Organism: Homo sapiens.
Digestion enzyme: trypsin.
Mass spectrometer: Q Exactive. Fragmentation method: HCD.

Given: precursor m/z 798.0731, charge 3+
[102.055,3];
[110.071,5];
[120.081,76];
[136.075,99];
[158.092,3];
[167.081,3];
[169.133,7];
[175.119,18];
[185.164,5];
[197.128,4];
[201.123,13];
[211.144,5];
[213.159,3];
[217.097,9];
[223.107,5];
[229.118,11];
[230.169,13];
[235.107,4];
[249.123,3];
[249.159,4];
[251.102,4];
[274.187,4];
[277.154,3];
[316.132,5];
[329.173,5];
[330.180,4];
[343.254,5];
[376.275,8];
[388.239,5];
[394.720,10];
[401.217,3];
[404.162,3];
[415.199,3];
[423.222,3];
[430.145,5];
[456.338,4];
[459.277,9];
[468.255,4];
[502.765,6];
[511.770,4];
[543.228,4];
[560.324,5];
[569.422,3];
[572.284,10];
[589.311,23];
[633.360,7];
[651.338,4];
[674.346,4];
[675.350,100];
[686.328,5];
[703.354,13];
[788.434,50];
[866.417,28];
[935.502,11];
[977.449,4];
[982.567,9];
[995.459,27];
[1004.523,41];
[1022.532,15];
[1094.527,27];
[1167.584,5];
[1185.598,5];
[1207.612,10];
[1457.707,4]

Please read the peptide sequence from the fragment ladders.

The neutral mass of the precursor (m/z 798.0731, 3+) is 2391.197 Da.

y series, reading in from the C-terminus, initial value water plus a proton (19.018):
y1 175.119: +156.101 = R
y2 274.187: +99.068 = V
y(n) 589.311: +315.124 = a gap, perhaps E + W
y(n) 703.354: +114.043 = N
y(n) 866.417: +163.063 = Y
y(n) 995.459: +129.042 = E
y(n) 1094.527: +99.068 = V
y(n) 1207.612: +113.085 = L/I
y(n) 1457.707: +250.095 = a gap, perhaps S + Y
What remains between the final y ion and the whole peptide (MH+)? 934.50 = unidentified residues

b series, read from the N-terminus, beginning at a proton (1.007):
b2 388.239: +387.232 = a gap, perhaps A + S, or G + T, after taking off the terminal +229.16
b3 459.277: +71.038 = A
b4 560.324: +101.047 = T
b5 675.350: +115.026 = D
b6 788.434: +113.084 = L/I
b7 935.502: +147.068 = F
b8 1022.532: +87.030 = S
b9 1185.598: +163.066 = Y

That gives [gap 387.232]ATDLFSYLVEYN[gap 315.124]VR; these steps do not settle the rest. Mass does not tell L from I, so L stands for either.

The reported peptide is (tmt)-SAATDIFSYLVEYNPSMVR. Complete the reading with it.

387.232: (tmt)-SA, 387.232 by calculation
315.124: PSM, 315.125 by calculation
Total: 2391.198 Da calculated, 2391.197 Da from the precursor.

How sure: high, 99%
Fragment matches:
E immonium	102.055
F immonium	120.081
Y immonium	136.075
y1-NH3	158.092
y1	175.119
LV-CO internal	185.164
DI-CO internal	201.123
LV internal	213.159
FS-H2O internal	217.097
SY-CO internal	223.107
DI internal	229.118
intact tag	230.169
FS internal	235.107
YL-CO internal	249.159
SY internal	251.102
y2	274.187
YL internal	277.154
PSM internal	316.132
b2	388.239
PSMV internal	415.199
b3	459.277
b4	560.324
y5-NH3	572.284
y5	589.311
b5	675.350
y6-NH3	686.328
y6	703.354
b6	788.434
y7	866.417
b7	935.502
y8-H2O	977.449
y8	995.459
b8-H2O	1004.523
b8	1022.532
y9	1094.527
b9-H2O	1167.584
b9	1185.598
y10	1207.612
y12	1457.707